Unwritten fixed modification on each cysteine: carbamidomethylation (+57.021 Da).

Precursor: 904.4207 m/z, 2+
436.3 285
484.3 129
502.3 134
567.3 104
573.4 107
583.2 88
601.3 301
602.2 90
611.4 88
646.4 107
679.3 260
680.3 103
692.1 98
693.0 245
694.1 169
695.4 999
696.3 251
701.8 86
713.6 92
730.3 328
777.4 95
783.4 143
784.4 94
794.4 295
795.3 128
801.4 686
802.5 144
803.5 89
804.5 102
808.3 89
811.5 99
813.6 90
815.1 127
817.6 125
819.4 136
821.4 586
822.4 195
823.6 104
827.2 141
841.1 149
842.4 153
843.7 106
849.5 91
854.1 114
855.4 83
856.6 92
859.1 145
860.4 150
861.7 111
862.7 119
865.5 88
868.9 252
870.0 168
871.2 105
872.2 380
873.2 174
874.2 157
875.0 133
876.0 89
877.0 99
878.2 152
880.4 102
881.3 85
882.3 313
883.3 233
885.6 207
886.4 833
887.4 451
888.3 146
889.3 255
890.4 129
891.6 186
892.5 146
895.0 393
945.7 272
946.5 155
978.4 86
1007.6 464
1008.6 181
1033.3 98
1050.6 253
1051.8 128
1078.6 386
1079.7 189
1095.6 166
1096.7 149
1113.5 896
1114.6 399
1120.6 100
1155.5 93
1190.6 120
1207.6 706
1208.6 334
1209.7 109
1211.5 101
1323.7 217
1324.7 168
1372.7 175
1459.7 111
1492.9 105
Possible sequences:
1) (+42.01)-LCEGVEAVNVCVSSSR (75%)
Measured neutral mass: 1806.827 Da
Peak labels: 695.4: y6 | 1113.5: b10 | 1207.6: y11 | 801.4: b7 | 1007.6: y9 | 1114.6: b10 iso1 | 1078.6: y10 | 1208.6: y11 iso1 | 730.3: b6 | 601.3: b5 | 794.4: y7 | 436.3: y4 | 696.3: y6 iso1 | 1079.7: y10 iso1 | 1008.6: y9 iso1 | 1372.7: b12 | 802.5: b7 iso1 | 783.4: b7-H2O | 502.3: b4 | 484.3: b4-H2O | 795.3: y7 iso1 | 1459.7: b13 | 1492.9: y14 | 777.4: y7-NH3 | 784.4: b7-H2O iso1 | 602.2: b5 iso1 | 583.2: b5-H2O

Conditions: The sample originates from Homo sapiens. Sample details: strain: HEK293T; material: nuclear extract; extract: Strep-Tactin pull-down. For digestion, trypsin was used. The spectra come from Orbitrap Fusion Lumos, and fragmentation was by CID. Fragment masses are of low resolution, good to about 0.5 m/z.